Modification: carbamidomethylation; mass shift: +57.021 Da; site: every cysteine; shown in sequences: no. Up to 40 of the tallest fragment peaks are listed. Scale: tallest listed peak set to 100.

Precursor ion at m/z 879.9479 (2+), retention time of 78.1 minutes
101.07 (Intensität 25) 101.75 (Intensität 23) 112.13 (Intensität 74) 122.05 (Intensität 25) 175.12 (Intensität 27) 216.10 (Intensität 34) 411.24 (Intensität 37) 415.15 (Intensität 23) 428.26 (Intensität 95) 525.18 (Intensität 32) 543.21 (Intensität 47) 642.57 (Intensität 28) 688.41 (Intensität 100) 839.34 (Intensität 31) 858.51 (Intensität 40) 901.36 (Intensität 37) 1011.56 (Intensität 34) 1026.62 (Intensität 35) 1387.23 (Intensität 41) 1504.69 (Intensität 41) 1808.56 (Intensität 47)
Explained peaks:
175.12 → y1 +R
428.26 → y4 +PGV
688.41 → y6 +FL
858.51 → y8 +AV
415.15 → b4
543.21 → b5 +Q
901.36 → b8 +MNI
411.24 → y4-NH3
216.10 → int(SQ)
101.07 → immonium Q
Candidate sequences:
* [-17.0265]-QTDSQMNIAVFLPGVR: probable
PTMs: cyclisation to pyroglutamate on the N-terminus | Molecular formula: C77H123N21O24S | Precursor error: +2.4 ppm | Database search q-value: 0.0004 | Source protein: Lipoprotein (TPE_1058, S6A8B8) | Protein positions: 27-42

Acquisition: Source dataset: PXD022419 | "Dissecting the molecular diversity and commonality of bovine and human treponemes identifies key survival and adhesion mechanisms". Recorded for this sample: organism: Treponema pedis; material: cell pellet. The digestion used trypsin. Mass spectrometer used: Q Exactive.